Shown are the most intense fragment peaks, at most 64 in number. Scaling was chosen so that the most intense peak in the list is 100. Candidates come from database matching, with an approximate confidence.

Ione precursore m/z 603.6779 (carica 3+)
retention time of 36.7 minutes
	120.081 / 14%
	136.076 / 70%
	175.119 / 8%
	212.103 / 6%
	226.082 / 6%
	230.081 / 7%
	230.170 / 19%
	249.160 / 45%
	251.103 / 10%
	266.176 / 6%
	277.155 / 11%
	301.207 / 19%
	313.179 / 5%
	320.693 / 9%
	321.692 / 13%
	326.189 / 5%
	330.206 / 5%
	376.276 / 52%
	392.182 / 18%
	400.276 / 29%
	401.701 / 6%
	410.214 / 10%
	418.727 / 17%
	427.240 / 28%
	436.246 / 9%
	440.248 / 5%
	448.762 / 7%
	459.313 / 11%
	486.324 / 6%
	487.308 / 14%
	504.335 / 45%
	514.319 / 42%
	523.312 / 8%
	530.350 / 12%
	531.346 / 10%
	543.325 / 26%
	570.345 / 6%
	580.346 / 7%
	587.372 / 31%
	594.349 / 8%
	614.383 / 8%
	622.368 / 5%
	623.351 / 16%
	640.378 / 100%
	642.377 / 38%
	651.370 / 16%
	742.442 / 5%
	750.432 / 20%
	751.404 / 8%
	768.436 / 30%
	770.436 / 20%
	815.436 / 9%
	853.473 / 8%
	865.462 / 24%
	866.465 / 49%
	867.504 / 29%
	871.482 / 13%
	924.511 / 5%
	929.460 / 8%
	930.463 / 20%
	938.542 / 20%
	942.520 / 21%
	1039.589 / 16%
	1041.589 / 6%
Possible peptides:
- [TMT6plex]-AVNQQTAVQPPATVR, 0.99
Modifications: a TMT 6/10/11-plex tag on the N-terminus
Precursor mass error: +0.6 ppm
Matched intensity: 45%
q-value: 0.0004
Protein: Aminopeptidase N (Anpep, P97449)
Protein positions: 523-537
Neutral mass: 1808.012 Da
Residues the ladder does not order: P11-V14
Peak annotations: y(1) 175.119, y(5) 543.325, y(6) 640.378, y(6)²⁺ 320.693, y(7) 768.436, y(8) 867.504, y(9) 938.542, y(10) 1039.589, b(1) 301.207, b(2) 400.276, b(3) 514.319, b(4) 642.377, b(5) 770.436, b(6) 871.482, b(7) 942.520, b(8) 1041.589, y(6)-H2O 622.368, y(6)-NH3 623.351, y(7)-H2O 750.432, y(7)-NH3 751.404, b(6)-H2O 853.473, b(7)-H2O 924.511, a(3) 486.324, a(4) 614.383, a(5) 742.442, cleaved tag 230.170

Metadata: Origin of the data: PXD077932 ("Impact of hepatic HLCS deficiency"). The sample material stems from Mus musculus. Digestion of the proteins employed trypsin. The peptide ions were fragmented by HCD; the mass spectrometer was Orbitrap Fusion Lumos.